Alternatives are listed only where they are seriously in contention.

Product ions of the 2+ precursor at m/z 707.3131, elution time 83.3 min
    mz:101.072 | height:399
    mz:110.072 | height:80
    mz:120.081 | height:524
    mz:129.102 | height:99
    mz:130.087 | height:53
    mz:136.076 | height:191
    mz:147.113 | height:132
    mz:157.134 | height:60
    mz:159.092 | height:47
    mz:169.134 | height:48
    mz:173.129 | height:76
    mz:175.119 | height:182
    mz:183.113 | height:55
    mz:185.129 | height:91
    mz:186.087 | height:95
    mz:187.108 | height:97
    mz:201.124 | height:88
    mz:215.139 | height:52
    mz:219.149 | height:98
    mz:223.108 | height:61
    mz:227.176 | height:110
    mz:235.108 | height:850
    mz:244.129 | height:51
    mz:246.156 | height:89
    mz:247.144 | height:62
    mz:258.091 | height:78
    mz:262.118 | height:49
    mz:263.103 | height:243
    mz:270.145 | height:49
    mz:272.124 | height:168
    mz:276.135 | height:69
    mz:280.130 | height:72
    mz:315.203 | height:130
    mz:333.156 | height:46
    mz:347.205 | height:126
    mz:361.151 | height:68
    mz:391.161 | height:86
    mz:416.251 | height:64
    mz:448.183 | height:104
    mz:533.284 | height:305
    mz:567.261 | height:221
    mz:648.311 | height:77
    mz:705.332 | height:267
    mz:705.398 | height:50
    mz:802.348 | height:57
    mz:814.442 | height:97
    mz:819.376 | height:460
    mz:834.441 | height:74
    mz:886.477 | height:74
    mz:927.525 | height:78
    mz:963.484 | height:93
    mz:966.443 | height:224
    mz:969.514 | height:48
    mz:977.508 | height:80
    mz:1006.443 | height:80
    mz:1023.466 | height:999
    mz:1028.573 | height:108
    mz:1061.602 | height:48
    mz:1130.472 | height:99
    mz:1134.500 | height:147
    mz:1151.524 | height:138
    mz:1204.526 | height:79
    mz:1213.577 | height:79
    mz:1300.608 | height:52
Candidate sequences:
#1 DFQGFNGDWTAR | near certain, 99%
Mods: none | Precursor error: +0.5 ppm | Share of listed intensity explained: 65% | Observed mass: 1412.612 Da
Annotation: 1023.47 [y9]; 235.11 [a2]; 120.08 [imm. F]; 819.38 [y7]; 101.07 [imm. Q]; 533.28 [y4]; 705.33 [y6]; 263.10 [b2]; 966.44 [y8]; 567.26 [y10-H2O++]; 175.12 [y1]; 1134.50 [y10-NH3]; 1151.52 [y10]; 347.21 [y3]; 448.18 [b4]; 186.09 [int(QG)]; 246.16 [y2]; 391.16 [b3]; 1006.44 [y9-NH3]; 648.31 [y5]; 276.14 [int(FQ)]; 802.35 [y7-NH3]; 262.12 [int(FN)]; 159.09 [imm. W]; 333.16 [int(FQG)]

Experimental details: This sample is of Homo sapiens origin. Sample details: material: saliva; clinical group: healthy; fraction: 6. MS/MS fragmentation: HCD.